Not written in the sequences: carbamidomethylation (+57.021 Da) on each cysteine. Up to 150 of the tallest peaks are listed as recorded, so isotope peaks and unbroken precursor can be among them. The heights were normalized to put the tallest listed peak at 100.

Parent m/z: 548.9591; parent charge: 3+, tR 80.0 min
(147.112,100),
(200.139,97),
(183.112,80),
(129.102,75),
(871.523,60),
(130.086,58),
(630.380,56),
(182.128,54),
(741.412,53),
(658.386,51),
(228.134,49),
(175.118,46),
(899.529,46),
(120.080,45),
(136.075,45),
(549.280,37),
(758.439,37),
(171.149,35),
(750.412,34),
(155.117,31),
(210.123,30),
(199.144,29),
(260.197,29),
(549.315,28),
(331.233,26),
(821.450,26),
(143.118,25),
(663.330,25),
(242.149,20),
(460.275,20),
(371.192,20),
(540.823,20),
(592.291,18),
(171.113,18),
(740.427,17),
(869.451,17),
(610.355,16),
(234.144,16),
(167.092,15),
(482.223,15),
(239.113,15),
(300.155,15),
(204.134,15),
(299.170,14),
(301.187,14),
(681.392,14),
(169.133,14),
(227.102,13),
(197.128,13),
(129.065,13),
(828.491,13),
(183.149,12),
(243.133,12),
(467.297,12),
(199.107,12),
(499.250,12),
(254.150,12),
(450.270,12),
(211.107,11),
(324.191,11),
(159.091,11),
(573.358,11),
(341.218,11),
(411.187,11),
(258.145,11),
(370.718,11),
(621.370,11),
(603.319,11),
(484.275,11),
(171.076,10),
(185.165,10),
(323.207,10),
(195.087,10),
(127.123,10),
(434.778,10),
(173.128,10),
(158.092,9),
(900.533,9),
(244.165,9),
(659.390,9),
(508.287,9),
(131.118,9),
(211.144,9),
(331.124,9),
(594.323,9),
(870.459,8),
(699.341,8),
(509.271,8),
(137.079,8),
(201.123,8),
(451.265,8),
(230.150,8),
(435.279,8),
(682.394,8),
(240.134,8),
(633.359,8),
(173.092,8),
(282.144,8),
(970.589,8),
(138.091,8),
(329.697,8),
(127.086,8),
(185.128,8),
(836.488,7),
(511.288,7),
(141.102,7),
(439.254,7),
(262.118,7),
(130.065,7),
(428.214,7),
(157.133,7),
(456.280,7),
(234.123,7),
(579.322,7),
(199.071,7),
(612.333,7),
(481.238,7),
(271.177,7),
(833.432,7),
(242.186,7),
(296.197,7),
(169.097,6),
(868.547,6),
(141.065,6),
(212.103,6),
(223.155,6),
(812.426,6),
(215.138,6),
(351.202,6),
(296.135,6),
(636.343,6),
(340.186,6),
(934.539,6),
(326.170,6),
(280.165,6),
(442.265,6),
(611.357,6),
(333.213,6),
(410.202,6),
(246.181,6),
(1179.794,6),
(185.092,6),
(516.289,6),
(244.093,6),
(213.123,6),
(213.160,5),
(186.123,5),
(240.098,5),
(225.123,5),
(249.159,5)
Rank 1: unidentified
Precursor neutral mass: 1643.855 Da

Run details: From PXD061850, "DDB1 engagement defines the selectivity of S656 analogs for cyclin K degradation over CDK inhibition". Derived from Homo sapiens. Sample details: strain: OCI-AML5; material: cells. Protease: trypsin. The spectra come from Q Exactive HF, and fragmentation was by HCD.